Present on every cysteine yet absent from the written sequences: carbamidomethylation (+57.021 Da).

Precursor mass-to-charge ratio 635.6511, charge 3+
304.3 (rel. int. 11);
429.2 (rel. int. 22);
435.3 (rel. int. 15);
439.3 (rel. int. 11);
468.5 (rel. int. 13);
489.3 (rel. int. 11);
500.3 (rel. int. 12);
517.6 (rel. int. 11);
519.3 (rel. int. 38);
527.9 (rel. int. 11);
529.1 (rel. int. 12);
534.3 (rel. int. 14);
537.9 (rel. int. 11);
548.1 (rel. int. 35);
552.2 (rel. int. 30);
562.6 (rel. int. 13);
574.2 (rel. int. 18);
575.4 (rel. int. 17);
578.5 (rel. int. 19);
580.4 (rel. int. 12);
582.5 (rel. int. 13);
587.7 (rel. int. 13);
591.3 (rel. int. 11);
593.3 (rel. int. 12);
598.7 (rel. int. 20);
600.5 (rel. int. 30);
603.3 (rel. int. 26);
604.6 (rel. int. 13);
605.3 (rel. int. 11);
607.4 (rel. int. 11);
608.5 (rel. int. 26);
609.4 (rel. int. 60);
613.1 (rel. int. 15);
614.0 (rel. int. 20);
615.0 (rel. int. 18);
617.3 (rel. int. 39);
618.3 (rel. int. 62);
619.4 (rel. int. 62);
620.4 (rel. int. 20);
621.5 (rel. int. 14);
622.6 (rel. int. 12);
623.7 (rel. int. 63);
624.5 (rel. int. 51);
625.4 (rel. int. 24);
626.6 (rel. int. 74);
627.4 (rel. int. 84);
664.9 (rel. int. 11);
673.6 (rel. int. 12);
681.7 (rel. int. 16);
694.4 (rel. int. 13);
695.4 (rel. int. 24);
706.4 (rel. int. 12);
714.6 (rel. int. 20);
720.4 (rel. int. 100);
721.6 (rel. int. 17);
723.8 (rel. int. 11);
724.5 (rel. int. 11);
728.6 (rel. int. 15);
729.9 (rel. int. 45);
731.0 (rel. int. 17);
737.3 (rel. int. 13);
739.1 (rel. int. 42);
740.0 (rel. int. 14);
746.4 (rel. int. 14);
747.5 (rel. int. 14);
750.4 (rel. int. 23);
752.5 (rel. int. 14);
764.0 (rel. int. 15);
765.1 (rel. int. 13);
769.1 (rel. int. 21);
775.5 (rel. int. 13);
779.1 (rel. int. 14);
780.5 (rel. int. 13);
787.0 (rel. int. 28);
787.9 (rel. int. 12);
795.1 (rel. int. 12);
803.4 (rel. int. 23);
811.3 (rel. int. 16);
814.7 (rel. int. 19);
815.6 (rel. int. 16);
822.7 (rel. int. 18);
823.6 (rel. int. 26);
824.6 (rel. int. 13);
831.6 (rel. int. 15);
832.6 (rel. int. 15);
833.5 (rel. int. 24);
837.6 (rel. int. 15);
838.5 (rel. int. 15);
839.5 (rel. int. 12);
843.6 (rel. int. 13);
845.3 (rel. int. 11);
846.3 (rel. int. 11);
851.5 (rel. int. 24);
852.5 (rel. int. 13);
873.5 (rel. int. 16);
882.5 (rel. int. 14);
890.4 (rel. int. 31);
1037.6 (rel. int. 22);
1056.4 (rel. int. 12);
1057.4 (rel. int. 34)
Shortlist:
1) SNLNPVWNETFDIDLK, probability 90%
Monoisotopic mass: 1903.9316 Da | Precursor mass error: -0.1 ppm | Matched intensity: 11% | Cleavages seen: 6 of 15 | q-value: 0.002 | Precursor neutral mass: 1903.931 Da | Residues whose order the peaks leave open: S1-N4, P5-W7, N8-E9, D12-D14, L15-K16
Peak annotations:
429.2  b4
527.9  b9(2+)
548.1  y9(2+)
578.5  b10(2+)
603.3  y5
739.1  y12(2+)
750.4  y6
823.6  b14(2+)
851.5  y7

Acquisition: Source organism: Magallana gigas. Experimental condition: material: gill mitochondria; extract: phosphoprotein-enriched mitochondrial proteins. The protease used was trypsin. MS2 resolution: low (0.5 m/z tolerance).